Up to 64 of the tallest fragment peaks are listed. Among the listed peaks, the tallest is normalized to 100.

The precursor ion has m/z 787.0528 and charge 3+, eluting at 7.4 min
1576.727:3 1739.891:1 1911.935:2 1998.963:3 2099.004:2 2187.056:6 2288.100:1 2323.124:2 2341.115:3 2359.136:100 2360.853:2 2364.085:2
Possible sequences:
  ATSTSGDTLFQKHEGFKDAYR (90%)
Calculated monoisotopic mass: 2358.1240 Da; Precursor mass error: +5.3 ppm; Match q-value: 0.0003; From protein: Long-chain fatty acid transport protein (fadL, Q8XCN6); Residues: 331-351; Protein's organism: Escherichia coli; Observed mass: 2358.137 Da; Order not fixed by the main ion series: S3-T4, G6-D7, T8-R21
Peak assignments:
- y14, 1739.891
- y16, 1911.935
- y17, 1998.963
- y19, 2187.056
- y20, 2288.100
- precursor, 2359.136

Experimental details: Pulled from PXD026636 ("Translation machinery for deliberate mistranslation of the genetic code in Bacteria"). Sample: Escherichia coli. Sample conditions: material: affinity-purified GFP-mCherry reporter protein; extract: trypsin and chymotrypsin digest. Protein digestion was performed with trypsin. The mass spectrometer used for acquisition was timsTOF Pro.